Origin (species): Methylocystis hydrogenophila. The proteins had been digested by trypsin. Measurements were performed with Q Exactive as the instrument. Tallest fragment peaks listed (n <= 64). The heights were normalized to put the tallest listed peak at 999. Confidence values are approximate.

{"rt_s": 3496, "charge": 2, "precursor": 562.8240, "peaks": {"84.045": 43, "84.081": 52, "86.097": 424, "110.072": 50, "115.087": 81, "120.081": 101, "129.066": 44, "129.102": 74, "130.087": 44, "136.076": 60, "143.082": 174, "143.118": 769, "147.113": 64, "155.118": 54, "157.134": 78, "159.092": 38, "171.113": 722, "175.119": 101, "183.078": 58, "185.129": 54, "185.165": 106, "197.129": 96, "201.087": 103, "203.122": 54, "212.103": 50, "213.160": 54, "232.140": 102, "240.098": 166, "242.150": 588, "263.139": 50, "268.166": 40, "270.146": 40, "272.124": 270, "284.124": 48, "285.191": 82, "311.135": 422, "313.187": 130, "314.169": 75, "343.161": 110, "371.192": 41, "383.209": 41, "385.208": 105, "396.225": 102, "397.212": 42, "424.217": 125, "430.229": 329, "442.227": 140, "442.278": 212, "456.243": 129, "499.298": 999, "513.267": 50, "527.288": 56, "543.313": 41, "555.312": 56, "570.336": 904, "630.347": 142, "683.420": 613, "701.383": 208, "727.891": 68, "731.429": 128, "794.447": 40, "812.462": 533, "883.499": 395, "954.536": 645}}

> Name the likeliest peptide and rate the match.
AVAAELAGPLGR
Certainty: 0.99

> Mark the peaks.
84.045 (Imm-E-H2O); 86.097 (Imm-L/I); 115.087 (AA-CO internal); 129.066 (AG internal); 143.082 (AA internal); 143.118 (a2+); 157.134 (LA-CO internal); 171.113 (b2+); 175.119 (y1+); 183.078 (AE-H2O internal); 185.129 (LA internal); 201.087 (AE internal); 232.140 (y2+); 242.150 (b3+); 268.166 (GPL internal); 272.124 (AAE internal); 285.191 (a4+); 313.187 (b4+); 314.169 (AEL internal); 371.192 (VAAE internal); 385.208 (AAEL internal); 424.217 (b5-H2O+); 442.227 (b5+); 442.278 (y4+); 499.298 (y5+); 555.312 (b6+); 570.336 (y6+); 683.420 (y7+); 794.447 (y8-H2O+); 812.462 (y8+); 883.499 (y9+); 954.536 (y10+)

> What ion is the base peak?
Ion: y5+. m/z: 499.298. Corresponds to the last 5 residues (GPLGR), charge 1+.

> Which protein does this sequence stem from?
Lytic murein transglycosylase (F7D13_13030, A0ABX6ELS0, Methylocystis rosea), residues 106 to 117 (shared; other genes: 1).

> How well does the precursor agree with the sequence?
Expected m/z 562.8248; deviation -1.3 ppm.

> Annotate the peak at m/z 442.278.
The peak at m/z 442.278 is y4+: the last 4 residues (PLGR), charge 1+.